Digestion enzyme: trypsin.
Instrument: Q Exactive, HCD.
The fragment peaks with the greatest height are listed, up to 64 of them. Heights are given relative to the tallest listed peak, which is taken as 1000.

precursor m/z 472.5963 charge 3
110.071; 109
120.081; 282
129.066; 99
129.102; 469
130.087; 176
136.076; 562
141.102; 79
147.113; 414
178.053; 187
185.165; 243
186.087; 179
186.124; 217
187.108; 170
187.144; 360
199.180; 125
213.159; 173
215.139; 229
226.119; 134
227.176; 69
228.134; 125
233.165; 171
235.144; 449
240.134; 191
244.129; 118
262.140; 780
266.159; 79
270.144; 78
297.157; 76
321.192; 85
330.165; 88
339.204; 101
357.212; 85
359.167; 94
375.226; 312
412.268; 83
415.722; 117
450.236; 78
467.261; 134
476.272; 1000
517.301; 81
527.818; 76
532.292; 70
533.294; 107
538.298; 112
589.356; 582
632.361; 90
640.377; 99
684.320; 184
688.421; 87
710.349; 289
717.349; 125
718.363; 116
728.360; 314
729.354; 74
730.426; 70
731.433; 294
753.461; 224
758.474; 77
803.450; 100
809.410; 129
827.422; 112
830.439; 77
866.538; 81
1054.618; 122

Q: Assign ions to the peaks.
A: y1 at 147.113 | y2 at 262.140 | y3 at 375.226 | y4 at 476.272 | y5 at 589.356 | y6 at 688.421 | y7 at 803.450 | b3 at 357.212 | b7 at 728.360 | b8 at 827.422 | y1-H2O at 129.102 | y1-NH3 at 130.087 | y2-H2O at 244.129 | b2-H2O at 240.134 | b3-H2O at 339.204 | b4-H2O at 467.261 | b5-H2O at 538.298 | b5-NH3++ at 270.144 | b7-H2O at 710.349 | b8-H2O at 809.410 | internal AG at 129.066 | internal VI-CO at 185.165 | internal IT-CO at 187.144 | internal VI at 213.159 | internal IT at 215.139 | internal VQ at 228.134 | internal TID at 330.165

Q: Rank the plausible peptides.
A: EKVQAGDVITIDK, probability 99%